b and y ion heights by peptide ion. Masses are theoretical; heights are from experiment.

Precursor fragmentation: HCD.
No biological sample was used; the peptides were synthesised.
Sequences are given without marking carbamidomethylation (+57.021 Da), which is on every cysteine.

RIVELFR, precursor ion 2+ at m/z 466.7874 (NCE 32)
175.119:100 [y1]
611.388:88 [b5]
498.303:85 [b4]
776.466:79 [y6]
663.382:63 [y5]
758.456:53 [b6]
435.271:49 [y3]
564.314:17 [y4]
322.187:7 [y2]
369.261:6 [b3]
270.192:5 [b2]

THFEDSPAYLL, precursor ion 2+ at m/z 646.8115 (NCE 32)
885.374:100 [b8]
1048.437:51 [b9]
717.284:34 [b6]
245.186:30 [y2]
630.252:12 [b5]
239.114:10 [b2]
386.182:8 [b3]
132.102:7 [y1]
407.672:7 [b7++]
515.225:6 [b4]
443.190:4 [b8++]
814.337:4 [b7]
1161.521:4 [b10]
524.722:3 [b9++]

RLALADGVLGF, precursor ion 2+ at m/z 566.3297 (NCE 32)
796.468:100 [b8]
166.086:51 [y1]
697.399:51 [b7]
223.108:47 [y2]
909.552:45 [b9]
966.573:23 [b10]
640.378:17 [b6]
336.192:7 [y3]
349.203:6 [b7++]
525.351:5 [b5]
454.314:4 [b4]
320.692:2 [b6++]